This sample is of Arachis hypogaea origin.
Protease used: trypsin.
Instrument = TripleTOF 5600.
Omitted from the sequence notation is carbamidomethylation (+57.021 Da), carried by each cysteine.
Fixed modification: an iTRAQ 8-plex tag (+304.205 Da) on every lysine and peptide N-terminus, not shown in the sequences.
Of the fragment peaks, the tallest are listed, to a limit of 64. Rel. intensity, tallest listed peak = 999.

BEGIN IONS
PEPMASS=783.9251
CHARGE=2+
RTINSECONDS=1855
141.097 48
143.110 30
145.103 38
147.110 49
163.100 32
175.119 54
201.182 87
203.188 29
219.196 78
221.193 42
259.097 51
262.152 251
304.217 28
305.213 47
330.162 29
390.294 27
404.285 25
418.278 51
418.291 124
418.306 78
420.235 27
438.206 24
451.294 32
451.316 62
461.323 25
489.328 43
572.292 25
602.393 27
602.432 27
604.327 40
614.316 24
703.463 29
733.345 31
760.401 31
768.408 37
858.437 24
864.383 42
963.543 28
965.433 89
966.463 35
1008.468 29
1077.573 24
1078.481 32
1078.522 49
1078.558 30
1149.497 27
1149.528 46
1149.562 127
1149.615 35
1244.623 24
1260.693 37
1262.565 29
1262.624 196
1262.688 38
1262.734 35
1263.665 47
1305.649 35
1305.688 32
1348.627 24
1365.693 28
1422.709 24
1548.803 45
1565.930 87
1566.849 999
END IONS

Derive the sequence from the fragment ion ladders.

Precursor record: m/z 783.9251 | charge 2+ | neutral mass 1565.836 Da.

Stepping through the y ions from the C-terminus, beginning from water plus a proton (19.018):
y1 175.119: +156.101 = R
y2 262.152: +87.033 = S
y? 733.345: +471.193 = an unread stretch
y? 864.383: +131.038 = M
y? 965.433: +101.050 = T
y? 1078.522: +113.089 = L/I
y? 1149.562: +71.040 = A
What is left from the last y ion to MH+: 417.28 = L/I with the terminal +304.21

The b series is read from the N-terminus and starts from a proton (1.007):
b1 418.291: +417.284 = L/I with the terminal +304.21
b2 489.328: +71.037 = A
b4 703.463: +214.135 = a gap that could be L/I + T
b6 963.543: +260.080 = a gap that could be E + M
b7 1077.573: +114.030 = N
b9 1305.688: +228.115 = a gap that could be D + L/I, or E + V
Delta mass, final b ion to full peptide (MH+ minus water): 243.14 = a gap that could be R + S

Across the two ladders, b 963.543 to the complement of y 733.345: 129.04 = E

Result: LALTMEN<gap 228.115>SR, incomplete where a mass is shown. L stands for leucine or isoleucine, which have the same mass.

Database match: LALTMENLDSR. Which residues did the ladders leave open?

228.115 Da is LD, whose residues add up to 228.111.
Its calculated mass is 1565.839 Da, and the precursor gives 1565.836.

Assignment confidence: 99%
Assigned peaks: y1 at 175.119 | y2 at 262.152 | y6 at 733.345 | y7 at 864.383 | y8 at 965.433 | y9 at 1078.522 | y10 at 1149.562 | b1 at 418.291 | b2 at 489.328 | b4 at 703.463 | b6 at 963.543 | b7 at 1077.573 | b9 at 1305.688 | a1 at 390.294 | precursor at 1566.849 | cleaved tag at 305.213